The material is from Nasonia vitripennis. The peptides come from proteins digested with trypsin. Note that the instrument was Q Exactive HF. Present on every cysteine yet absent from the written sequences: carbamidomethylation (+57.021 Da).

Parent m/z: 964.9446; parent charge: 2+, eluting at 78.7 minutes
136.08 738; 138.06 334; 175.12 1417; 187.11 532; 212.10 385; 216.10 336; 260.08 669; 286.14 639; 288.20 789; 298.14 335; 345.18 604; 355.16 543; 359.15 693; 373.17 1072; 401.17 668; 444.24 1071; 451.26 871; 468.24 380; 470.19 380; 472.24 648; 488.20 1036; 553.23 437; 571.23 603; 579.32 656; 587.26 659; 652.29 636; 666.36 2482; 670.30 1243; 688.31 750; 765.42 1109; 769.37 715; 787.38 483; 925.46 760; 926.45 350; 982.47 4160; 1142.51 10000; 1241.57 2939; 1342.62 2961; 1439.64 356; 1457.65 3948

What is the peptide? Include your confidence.
VSDGLDTVCGCVSQYLR (0.99)

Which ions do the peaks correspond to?
* 136.08 = immonium Y
* 175.12 = y1
* 187.11 = b2
* 216.10 = int SQ
* 260.08 = int SDG
* 286.14 = int DGL
* 288.20 = y2
* 359.15 = b4
* 373.17 = int SDGL
* 401.17 = int DGLD
* 444.24 = a5
* 451.26 = y3
* 472.24 = b5
* 579.32 = y4
* 587.26 = b6
* 666.36 = y5
* 670.30 = b7-H2O
* 688.31 = b7
* 765.42 = y6
* 769.37 = b8-H2O
* 787.38 = b8
* 982.47 = y8
* 1142.51 = y9
* 1241.57 = y10
* 1342.62 = y11
* 1439.64 = y12-H2O
* 1457.65 = y12